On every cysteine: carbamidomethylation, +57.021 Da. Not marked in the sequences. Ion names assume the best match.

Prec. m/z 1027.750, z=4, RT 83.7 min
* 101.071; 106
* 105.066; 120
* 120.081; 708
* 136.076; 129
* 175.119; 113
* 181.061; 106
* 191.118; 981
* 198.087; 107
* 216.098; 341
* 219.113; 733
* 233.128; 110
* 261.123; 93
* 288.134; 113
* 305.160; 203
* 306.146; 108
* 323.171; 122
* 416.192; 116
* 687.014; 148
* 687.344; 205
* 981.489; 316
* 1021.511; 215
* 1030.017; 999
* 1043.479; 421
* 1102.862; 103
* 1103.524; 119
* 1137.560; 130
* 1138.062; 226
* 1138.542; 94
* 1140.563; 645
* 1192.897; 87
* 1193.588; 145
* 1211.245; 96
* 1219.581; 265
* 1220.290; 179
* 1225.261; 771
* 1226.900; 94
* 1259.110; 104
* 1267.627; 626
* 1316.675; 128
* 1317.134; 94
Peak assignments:
| m/z | ion |
|---|---|
| 175.119 | y1+ |
| 1043.479 | y10+ |
| 981.489 | y19++ |
| 1030.017 | y20++ |
| 687.014 | y20+++ |
| 1137.560 | y22++ |
| 1267.627 | y24++ |
| 1225.261 | y35+++ |
| 219.113 | b2+ |
| 306.146 | b3+ |
| 1021.511 | y20-NH3++ |
| 1259.110 | y24-NH3++ |
| 288.134 | b3-H2O+ |
| 416.192 | b4-H2O+ |
| 191.118 | a2+ |
| 198.087 | int SQ-H2O |
| 216.098 | int SQ |
| 233.128 | int PY-CO |
| 261.123 | int PY |
| 323.171 | int QPP |
| 101.071 | Imm-Q |
| 120.081 | Imm-F |
| 136.076 | Imm-Y |
| 687.344 | y20+++ iso1 |
| 1138.062 | y22++ iso1 |
Proposed sequence: AFSQPGTISRPTSQDPYSQPPGTPRPVVDSYSQSSGTAR via the M+1 peak (0.85); or none of these (0.15)
Chemical formula: C176H272N52O62
Monoisotopic mass: 4105.9730 Da
Share of listed intensity explained: 76%
Cleavages seen: 9 of 38
From protein: Histone-lysine N-methyltransferase 2C (KMT2C, Q8NEZ4)
Residues: 2115-2153
Organism: Homo sapiens
Observed mass: 4106.971 Da (M+1 peak)
Order not shown by the fragments: A1-F2, P5-D15, P16-Y17, S18-Q19, P21-D29, S30-A38

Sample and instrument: Species: Homo sapiens. Conditions of this sample: material: peripheral blood mononuclear cells; treatment: inflammatory stimulation plus dexamethasone; extract: nuclear proteins; method: Q Exactive LC-MS/MS. Cleaved with trypsin. Peptides were fragmented with HCD.